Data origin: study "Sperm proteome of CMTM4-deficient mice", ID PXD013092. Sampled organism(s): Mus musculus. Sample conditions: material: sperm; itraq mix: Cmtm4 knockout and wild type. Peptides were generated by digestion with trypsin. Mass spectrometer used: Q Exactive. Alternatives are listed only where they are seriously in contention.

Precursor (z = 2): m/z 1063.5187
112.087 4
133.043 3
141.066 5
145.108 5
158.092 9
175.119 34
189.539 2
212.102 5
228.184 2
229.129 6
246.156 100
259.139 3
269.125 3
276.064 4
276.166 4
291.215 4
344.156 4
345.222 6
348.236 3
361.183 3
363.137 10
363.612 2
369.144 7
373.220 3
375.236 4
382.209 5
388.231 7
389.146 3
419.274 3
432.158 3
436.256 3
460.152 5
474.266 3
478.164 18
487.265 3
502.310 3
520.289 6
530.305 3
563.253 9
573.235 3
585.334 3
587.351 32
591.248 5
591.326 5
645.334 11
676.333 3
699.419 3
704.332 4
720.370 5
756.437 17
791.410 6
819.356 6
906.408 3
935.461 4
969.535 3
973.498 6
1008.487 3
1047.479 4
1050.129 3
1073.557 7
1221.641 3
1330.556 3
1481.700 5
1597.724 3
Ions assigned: 175.119 -> y1, 276.166 -> y2, 375.236 -> y3, 699.419 -> y6, 756.437 -> y7, 1073.557 -> y10, 1481.700 -> y13, 530.305 -> b4, 645.334 -> b5, 906.408 -> b7, 158.092 -> y1-NH3, 259.139 -> y2-NH3, 585.334 -> y5-NH3, 502.310 -> a4, 269.125 -> GPN internal, 382.209 -> GPNL internal, 112.087 -> R-NH3 immonium, 133.043 -> C(cam) immonium, 145.108 -> cleaved tag
Assignment: AADK[+144.1021]DTC[+57.0215]FSTEGPNLVTR, 0.99
Chemical formula: C86[13C]3H144N25[15N]O32S
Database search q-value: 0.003
From protein: Albumin (Alb, P07724)
Residues: 585-602
Order taken from the database: A1-K4, T6-C7, S9-E11, P13-L15